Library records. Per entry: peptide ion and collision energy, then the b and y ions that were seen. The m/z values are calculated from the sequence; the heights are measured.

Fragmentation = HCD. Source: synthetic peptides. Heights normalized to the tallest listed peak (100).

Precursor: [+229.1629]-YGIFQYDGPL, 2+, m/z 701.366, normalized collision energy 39
132.102 (1) y1
229.155 (100) y2
286.176 (19) y3
393.234 (15) b1
401.203 (1) y4
450.255 (34) b2
563.339 (71) b3
710.407 (42) b4
838.466 (45) b5
1001.529 (6) b6
1116.556 (22) b7
1173.578 (12) b8

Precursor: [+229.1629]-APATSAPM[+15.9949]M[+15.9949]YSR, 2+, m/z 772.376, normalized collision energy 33
175.119 (7) y1
262.151 (2) y2
301.207 (100) b1
398.260 (1) b2
425.214 (3) y3
469.297 (3) b3
570.345 (4) b4
622.276 (2) y11++
657.377 (5) b5
728.414 (17) b6
816.338 (2) y6
1243.545 (5) y11

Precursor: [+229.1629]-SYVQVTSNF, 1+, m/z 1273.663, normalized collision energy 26
317.202 (5) b1
468.209 (3) y4
480.266 (15) b2
579.334 (42) b3
695.336 (2) y6
707.393 (79) b4
806.461 (100) b5
907.509 (61) b6
994.541 (29) b7
1108.584 (53) b8

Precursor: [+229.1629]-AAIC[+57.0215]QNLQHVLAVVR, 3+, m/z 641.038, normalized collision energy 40
175.119 (36) y1
274.187 (6) y2
301.207 (15) b1
372.244 (61) b2
373.256 (13) y3
397.256 (8) y7++
444.293 (19) y4
485.328 (100) b3
557.377 (64) y5
633.335 (10) b9++
645.359 (46) b4
656.445 (55) y6
682.869 (5) b10++
739.411 (3) b11++
773.418 (29) b5
774.930 (1) b12++
775.435 (2) y13++
793.504 (58) y7
887.461 (44) b6
921.563 (25) y8
1000.545 (13) b7
1034.647 (7) y9
1128.603 (13) b8
1148.690 (5) y10
1276.748 (2) y11
1436.779 (2) y12

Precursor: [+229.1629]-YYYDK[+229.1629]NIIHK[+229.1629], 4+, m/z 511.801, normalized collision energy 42
257.171 (42) y2++
313.713 (3) y3++
376.276 (89) y1
393.234 (29) b1
513.335 (94) y2
556.297 (44) b2
596.326 (56) b5++
626.419 (15) y3
653.348 (100) b6++
709.890 (10) b7++
719.360 (9) b3
739.503 (1) y4
744.951 (1) y8++
766.432 (2) b8++
834.387 (20) b4

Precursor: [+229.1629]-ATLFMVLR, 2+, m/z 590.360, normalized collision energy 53
175.119 (81) y1
288.203 (11) y2
301.207 (41) b1
387.271 (5) y3
402.255 (87) b2
515.339 (100) b3
518.312 (4) y4
662.407 (51) b4
665.380 (3) y5
778.464 (1) y6
793.448 (5) b5

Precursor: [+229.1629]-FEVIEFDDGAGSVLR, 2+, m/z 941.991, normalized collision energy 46
175.119 (57) y1
288.203 (8) y2
377.239 (42) b1
387.271 (4) y3
474.303 (4) y4
506.281 (100) b2
531.325 (4) y5
602.362 (3) y6
605.350 (49) b3
659.383 (59) y7
718.434 (23) b4
774.410 (15) y8
847.476 (23) b5
889.437 (2) y9
994.545 (2) b6
1036.506 (3) y10
1109.572 (2) b7
1165.548 (1) y11
1224.599 (2) b8
1278.632 (1) y12
1281.620 (1) b9
1377.701 (1) y13

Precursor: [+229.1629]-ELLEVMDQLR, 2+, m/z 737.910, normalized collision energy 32
175.119 (38) y1
288.203 (5) y2
359.213 (55) b1
416.262 (100) y3
472.297 (29) b2
531.289 (5) y4
585.381 (28) b3
662.329 (11) y5
714.424 (51) b4
761.397 (25) y6
813.492 (43) b5
890.440 (20) y7
944.532 (16) b6
1003.524 (23) y8
1059.559 (77) b7
1116.608 (32) y9
1187.618 (18) b8
1300.702 (12) b9

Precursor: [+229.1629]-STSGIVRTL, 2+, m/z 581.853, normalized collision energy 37
132.102 (7) y1
233.150 (25) y2
317.202 (20) b1
373.232 (4) y7++
389.251 (8) y3
418.250 (11) b2
465.782 (71) b7++
488.319 (6) y4
505.282 (8) b3
516.306 (27) b8++
562.303 (54) b4
658.425 (8) y6
675.387 (100) b5
745.457 (15) y7
774.456 (35) b6
846.504 (18) y8

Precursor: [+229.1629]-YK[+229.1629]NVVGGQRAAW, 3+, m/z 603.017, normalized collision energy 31
205.097 (20) y1
276.134 (10) y2
375.749 (10) b2++
393.234 (10) b1
432.771 (31) b3++
482.305 (100) b4++
531.839 (75) b5++
560.350 (22) b6++
588.861 (14) b7++
652.890 (22) b8++
688.353 (8) y6
707.909 (31) y11++
745.374 (86) y7
801.978 (14) b11++
844.442 (76) y8
943.511 (16) y9
1057.554 (18) y10

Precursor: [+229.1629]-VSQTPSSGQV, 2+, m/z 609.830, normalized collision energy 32
118.086 (2) y1
246.145 (5) y2
303.166 (3) y3
329.239 (7) b1
390.198 (2) y4
416.271 (4) b2
544.329 (23) b3
574.283 (14) y6
645.377 (100) b4
675.331 (1) y7
829.462 (25) b6
916.494 (14) b7
973.515 (14) b8
1101.574 (3) b9